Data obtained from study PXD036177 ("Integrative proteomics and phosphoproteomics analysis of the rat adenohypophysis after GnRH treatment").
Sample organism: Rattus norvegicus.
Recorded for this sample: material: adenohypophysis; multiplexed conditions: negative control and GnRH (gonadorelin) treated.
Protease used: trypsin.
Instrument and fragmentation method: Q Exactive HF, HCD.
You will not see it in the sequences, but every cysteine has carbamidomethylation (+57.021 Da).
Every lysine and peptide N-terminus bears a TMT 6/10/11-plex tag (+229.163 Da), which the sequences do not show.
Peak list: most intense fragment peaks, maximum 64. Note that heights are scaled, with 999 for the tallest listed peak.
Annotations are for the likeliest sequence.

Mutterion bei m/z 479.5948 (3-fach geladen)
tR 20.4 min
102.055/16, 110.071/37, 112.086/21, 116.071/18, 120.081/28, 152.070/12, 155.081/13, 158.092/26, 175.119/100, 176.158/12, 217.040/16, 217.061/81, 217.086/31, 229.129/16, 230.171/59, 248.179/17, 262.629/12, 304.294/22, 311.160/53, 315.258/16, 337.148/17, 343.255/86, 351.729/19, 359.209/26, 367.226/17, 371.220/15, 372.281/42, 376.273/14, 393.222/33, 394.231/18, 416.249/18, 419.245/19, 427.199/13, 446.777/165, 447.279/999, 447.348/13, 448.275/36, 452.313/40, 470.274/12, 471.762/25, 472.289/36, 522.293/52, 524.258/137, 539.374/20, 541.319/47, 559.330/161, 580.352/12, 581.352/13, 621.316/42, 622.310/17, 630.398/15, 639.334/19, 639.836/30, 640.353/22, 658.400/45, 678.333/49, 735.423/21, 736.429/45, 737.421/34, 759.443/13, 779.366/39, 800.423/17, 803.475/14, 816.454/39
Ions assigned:
559.33: b3
524.26: y4
175.12: y1
230.17: intact tag
311.16: y5++
678.33: y6
541.32: b3-H2O
658.40: b4
621.32: y5
816.45: b6
779.37: y7
110.07: H immonium
472.29: b2
158.09: y1-NH3
359.21: b1
112.09: R-NH3 immonium
102.06: E immonium
630.40: a4
427.20: y3
759.44: b5
262.63: y4++
Candidate: EISVTGPPHDR (0.99)
Monoisotopic mass: 1435.7622 Da; Error: +0.2 ppm; Share of listed intensity explained: 31%; Bonds covered: 9 of 10; Source protein: Interferon-induced, double-stranded RNA-activated protein kinase (Eif2ak2, Q63184); Protein's organism: Rattus norvegicus; Neutral mass: 1435.763 Da; Order taken from the database: H9-D10